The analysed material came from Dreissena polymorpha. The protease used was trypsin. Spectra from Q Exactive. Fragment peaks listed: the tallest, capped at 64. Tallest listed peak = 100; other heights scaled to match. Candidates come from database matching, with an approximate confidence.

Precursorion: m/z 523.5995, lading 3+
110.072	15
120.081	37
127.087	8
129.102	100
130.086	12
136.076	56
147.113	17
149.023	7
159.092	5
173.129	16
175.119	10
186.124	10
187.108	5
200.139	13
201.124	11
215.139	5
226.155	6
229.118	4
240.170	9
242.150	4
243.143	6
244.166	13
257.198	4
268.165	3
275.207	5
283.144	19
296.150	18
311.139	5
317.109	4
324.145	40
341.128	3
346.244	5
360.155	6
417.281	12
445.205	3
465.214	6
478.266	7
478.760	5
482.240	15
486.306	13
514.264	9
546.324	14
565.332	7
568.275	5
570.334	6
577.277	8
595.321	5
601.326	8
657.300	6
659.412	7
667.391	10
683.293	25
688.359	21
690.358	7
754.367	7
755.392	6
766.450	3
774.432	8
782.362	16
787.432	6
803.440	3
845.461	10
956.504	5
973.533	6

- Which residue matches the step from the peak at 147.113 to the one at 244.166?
  Peak-to-peak difference 97.053; matches proline (P), residue mass 97.053.

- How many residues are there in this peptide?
  Residue count: 14.

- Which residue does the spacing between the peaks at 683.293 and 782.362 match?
  The match is valine (V): gap 99.069, residue mass 99.068.

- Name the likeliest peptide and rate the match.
  HWPFDVVSDGGKPK
ID confidence: 99%

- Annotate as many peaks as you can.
  - 110.072: immonium H
- 120.081: immonium F
- 129.102: y1-H2O+
- 130.086: y1-NH3+
- 147.113: y1+
- 159.092: immonium W
- 226.155: y2-H2O+
- 243.143: int(GGK)
- 244.166: y2+
- 296.150: a2+
- 317.109: int(SDGG)
- 324.145: b2+
- 360.155: int(PFD)
- 486.306: y5+
- 601.326: y6+
- 683.293: b5+
- 688.359: y7+
- 754.367: a6+
- 782.362: b6+
- 787.432: y8+
Likely co-fragmented peptide: QRYEILTPNAIPR, charge 3, m/z 524.29; its peaks: y1+ 175.119, y5+ 570.334, y6+ 667.391, b5+ 690.358, b6+ 803.440